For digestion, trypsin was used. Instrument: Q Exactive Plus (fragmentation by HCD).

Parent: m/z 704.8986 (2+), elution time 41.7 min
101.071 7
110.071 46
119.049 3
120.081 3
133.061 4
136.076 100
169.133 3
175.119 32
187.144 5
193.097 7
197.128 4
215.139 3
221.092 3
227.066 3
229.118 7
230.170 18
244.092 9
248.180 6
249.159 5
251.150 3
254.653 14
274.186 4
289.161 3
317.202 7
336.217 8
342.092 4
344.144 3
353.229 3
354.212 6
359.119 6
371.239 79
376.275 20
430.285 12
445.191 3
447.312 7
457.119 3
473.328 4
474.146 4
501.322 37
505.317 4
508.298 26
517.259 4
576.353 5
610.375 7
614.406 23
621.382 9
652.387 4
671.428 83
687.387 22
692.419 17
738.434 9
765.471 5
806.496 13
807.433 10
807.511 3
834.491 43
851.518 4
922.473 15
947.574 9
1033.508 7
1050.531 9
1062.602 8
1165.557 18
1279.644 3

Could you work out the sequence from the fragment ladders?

Charge 2+ and m/z 704.8986 put the neutral mass of the precursor at 1407.783 Da.

y series, C-terminal end first, starting from the mass of water plus a proton (19.018):
y1 376.275: +357.257 = K(+229.16)
y2 447.312: +71.037 = A
y3 610.375: +163.063 = Y
y4 738.434: +128.059 = Q
y5 851.518: +113.084 = L/I
Subtracting the last y ion from MH+: 557.27 = a gap, not read here

b series | from N-terminus | start H+ (1.007):
b2 215.139: +214.132 = possibly L/I + T (order not shown)
b4 445.191: +230.052 = a mass that would fit D + D

From b 445.191, y 851.518 and the neutral mass: 113.09 = L/I

Together the steps give <214.132><230.052>LLQYAK[+229.1629], with each open stretch written as its mass. Each L may be isoleucine.

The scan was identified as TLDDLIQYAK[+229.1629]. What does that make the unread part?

TL accounts for the 214.132 gap (calc. 214.132).
DD accounts for the 230.052 gap (calc. 230.054).
Its calculated mass is 1407.781 Da, and the precursor gives 1407.783.

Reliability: high, 99%
Marked peaks: 101.071 = Imm-Q, 136.076 = Imm-Y, 187.144 = a2, 197.128 = b2-H2O, 215.139 = b2, 230.170 = whole tag, 344.144 = int. LDD, 376.275 = y1, 430.285 = y2-NH3, 445.191 = b4, 447.312 = y2, 610.375 = y3, 738.434 = y4, 834.491 = y5-NH3, 851.518 = y5, 947.574 = y6-NH3, 1062.602 = y7-NH3